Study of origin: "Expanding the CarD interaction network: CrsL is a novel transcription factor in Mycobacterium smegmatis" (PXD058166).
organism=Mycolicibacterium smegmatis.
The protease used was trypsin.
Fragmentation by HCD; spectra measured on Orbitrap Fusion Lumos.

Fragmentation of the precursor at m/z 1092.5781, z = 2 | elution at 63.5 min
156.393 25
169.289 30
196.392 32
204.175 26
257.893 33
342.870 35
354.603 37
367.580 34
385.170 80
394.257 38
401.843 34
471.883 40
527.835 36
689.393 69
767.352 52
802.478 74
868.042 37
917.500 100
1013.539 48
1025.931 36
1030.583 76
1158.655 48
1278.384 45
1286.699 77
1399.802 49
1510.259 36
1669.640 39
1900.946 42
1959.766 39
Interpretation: SAPTADLELQQLDLGSLASVR
ID confidence: very likely, 90%
Mods: none
Elemental formula: C93H158N26O34
Theoretical neutral mass: 2183.1434 Da
Share of listed intensity explained: 50%
Bond coverage: 8 of 20
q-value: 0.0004
Protein match: Short-chain dehydrogenase/reductase SDR (MSMEI_0857, I7FX58)
Protein positions: 61-81
Observed mass: 2183.142 Da
Annotated peaks:
- 689.393: y7
- 802.478: y8
- 917.500: y9
- 1030.583: y10
- 1158.655: y11
- 1286.699: y12
- 1399.802: y13
- 1013.539: y19^2+
- 767.352: b8-H2O
- 385.170: int(PTAD)